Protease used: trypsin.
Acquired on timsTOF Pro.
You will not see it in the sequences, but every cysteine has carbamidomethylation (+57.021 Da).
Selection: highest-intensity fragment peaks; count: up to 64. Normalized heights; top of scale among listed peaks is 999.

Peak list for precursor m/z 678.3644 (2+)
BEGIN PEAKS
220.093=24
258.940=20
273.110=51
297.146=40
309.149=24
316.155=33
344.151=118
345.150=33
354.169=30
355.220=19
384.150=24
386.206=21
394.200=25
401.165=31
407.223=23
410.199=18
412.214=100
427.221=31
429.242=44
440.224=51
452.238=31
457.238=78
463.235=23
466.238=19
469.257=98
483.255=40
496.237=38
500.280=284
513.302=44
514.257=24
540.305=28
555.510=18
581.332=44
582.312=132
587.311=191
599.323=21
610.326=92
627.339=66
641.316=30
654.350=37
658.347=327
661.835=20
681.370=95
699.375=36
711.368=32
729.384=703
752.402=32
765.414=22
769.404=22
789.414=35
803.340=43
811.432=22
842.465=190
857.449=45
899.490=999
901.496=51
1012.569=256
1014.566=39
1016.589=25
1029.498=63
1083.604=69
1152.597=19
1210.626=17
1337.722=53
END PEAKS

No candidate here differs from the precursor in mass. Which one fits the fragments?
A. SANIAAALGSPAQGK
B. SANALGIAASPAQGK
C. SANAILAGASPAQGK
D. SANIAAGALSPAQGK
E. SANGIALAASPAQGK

Candidate B. How many b and y ions match? 8 for A, 14 for B, 10 for C, 8 for D and 10 for E.

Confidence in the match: 0.98
Annotated peaks:
  344.151 b(4)
  386.206 y(4)-NH3
  429.242 a(5)
  457.238 b(5)
  483.255 y(5)-NH3
  500.280 y(5)
  514.257 b(6)
  587.311 y(6)
  599.323 y(13)^2+
  627.339 b(7)
  641.316 y(7)-NH3
  658.347 y(7)
  711.368 y(8)-H2O
  729.384 y(8)
  769.404 b(9)
  842.465 y(9)
  899.490 y(10)
  1012.569 y(11)
  1083.604 y(12)
  1152.597 b(13)